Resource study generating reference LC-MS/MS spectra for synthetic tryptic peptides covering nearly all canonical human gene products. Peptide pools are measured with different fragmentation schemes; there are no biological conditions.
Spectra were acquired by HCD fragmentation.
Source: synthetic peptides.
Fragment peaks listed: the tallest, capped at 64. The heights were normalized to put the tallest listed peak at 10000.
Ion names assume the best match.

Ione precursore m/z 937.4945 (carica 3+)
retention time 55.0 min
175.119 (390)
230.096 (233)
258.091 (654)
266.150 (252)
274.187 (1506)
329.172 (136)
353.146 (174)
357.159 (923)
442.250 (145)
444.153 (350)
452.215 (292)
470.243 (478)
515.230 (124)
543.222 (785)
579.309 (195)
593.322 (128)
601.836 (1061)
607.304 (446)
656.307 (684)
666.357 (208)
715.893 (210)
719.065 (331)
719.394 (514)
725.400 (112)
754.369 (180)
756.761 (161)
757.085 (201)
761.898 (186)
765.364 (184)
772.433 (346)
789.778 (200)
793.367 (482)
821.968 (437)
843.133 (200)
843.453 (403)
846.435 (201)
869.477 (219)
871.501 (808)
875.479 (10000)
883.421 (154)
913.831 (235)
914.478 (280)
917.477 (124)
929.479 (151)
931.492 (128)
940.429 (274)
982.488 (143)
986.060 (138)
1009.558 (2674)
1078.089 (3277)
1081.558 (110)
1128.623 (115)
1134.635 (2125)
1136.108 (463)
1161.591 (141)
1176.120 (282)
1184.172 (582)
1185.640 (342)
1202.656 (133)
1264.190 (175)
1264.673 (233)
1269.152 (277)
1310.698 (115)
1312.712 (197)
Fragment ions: 175.119 [y1] | 274.187 [y2] | 1202.656 [y10] | 601.836 [y10²⁺] | 666.357 [y11²⁺] | 715.893 [y12²⁺] | 772.433 [y13²⁺] | 821.968 [y14²⁺] | 871.501 [y15²⁺] | 1009.558 [y17²⁺] | 1078.089 [y18²⁺] | 1134.635 [y19²⁺] | 1184.172 [y20²⁺] | 1264.190 [y21²⁺] | 1312.712 [y22²⁺] | 444.153 [b4] | 543.222 [b5] | 656.307 [b6] | 793.367 [b7] | 940.429 [b8] | 1269.152 [b22²⁺] | 1185.640 [y10-NH3] | 593.322 [y10-NH3²⁺] | 515.230 [a5] | 931.492 [p-H2O³⁺] | 230.096 [int(PC(cam)-CO)] | 258.091 [int(PC(cam))] | 357.159 [int(PC(cam)V)] | 470.243 [int(PC(cam)VL)] | 607.304 [int(PC(cam)VLH)] | 754.369 [int(PC(cam)VLHF)]
Suggested sequence: ADPC(cam)VLHFEVVLVEPLQSFRAEVR
Probability: 0.99
Molecular formula: C127H200N34O36S
Monoisotopic mass: 2809.4585 Da
Error: +1.1 ppm
Precursor neutral mass: 2809.462 Da
Order taken from the database: A1-D2, P15-E22